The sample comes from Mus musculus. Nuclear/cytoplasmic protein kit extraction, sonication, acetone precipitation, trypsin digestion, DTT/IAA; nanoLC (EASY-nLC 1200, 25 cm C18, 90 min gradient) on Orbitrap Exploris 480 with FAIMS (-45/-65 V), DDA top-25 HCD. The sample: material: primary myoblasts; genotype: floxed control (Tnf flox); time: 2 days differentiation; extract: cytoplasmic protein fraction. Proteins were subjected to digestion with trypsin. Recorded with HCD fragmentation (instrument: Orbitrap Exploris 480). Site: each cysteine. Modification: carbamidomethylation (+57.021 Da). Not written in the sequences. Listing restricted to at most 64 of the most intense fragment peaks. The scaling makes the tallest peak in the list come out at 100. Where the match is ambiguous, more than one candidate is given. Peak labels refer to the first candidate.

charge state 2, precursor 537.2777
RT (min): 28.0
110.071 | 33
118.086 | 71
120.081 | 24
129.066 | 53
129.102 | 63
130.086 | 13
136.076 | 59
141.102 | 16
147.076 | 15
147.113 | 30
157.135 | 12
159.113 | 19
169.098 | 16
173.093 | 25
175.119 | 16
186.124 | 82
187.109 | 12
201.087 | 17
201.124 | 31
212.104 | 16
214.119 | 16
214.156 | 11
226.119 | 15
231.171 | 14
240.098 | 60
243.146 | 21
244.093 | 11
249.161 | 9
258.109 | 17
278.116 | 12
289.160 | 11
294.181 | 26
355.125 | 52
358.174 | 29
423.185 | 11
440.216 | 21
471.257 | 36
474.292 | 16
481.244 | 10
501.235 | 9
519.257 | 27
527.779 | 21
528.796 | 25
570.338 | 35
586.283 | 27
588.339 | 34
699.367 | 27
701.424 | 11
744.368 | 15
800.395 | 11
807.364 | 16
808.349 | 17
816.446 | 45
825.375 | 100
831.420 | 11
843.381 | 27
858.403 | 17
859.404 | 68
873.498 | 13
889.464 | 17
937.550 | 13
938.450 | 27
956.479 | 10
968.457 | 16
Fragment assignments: y1 118.09; y2 231.17; y4 474.29; y5 588.34; y6 701.42; y7 816.45; b2 258.11; b7 843.38; b8 956.48; b2-H2O 240.10; b3-H2O 355.13; b7-H2O 825.38; b8-H2O 938.45; int NKD 358.17; int DINK 471.26
Candidate: EQDINKDLV - very strong
Molecular formula: C45H76N12O18; Theoretical neutral mass: 1072.5401 Da; Error: +0.7 ppm; Explained intensity: 33%; Cleavages seen: 6 of 8; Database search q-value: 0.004; Source protein: SPARC (Sparc, P07214); Protein's organism: Mus musculus; Neutral mass: 1072.541 Da; Specificity: one end was not made by the enzyme